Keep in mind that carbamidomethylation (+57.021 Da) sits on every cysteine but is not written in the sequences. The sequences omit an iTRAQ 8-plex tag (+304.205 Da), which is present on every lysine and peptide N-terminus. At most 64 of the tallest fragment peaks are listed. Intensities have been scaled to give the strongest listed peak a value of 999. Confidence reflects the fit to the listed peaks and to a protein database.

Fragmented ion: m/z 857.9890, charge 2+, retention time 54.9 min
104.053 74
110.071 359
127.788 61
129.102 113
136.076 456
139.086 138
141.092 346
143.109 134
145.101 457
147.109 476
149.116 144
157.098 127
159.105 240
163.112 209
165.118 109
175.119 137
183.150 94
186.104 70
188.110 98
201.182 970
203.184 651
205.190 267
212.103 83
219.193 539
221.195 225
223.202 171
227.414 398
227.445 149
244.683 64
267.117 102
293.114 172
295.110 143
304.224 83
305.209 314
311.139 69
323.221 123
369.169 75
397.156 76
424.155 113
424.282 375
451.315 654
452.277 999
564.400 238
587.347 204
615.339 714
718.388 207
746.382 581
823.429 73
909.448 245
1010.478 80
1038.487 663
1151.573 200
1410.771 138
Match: FYMYEILK
Conf.: low
Could also be: FYMYELLK - low
Interpreted peaks for the first candidate:
104.053  imm. M
136.076  imm. Y
267.117  int. YM-CO
293.114  int. YE
295.110  int. YM
305.209  cleaved tag
424.155  int. MYE
424.282  a1
451.315  y1
452.277  b1
564.400  y2
587.347  a2
615.339  b2
718.388  a3
746.382  b3
909.448  b4
1038.487  b5
1151.573  b6

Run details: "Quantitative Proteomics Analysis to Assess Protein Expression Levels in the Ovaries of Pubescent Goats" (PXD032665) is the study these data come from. Source species: Capra hircus. The sample: strain: Anhui white goat; material: ovary; itraq mix: prepubertal and pubertal ovaries. Digest: trypsin. Spectra from Q Exactive HF.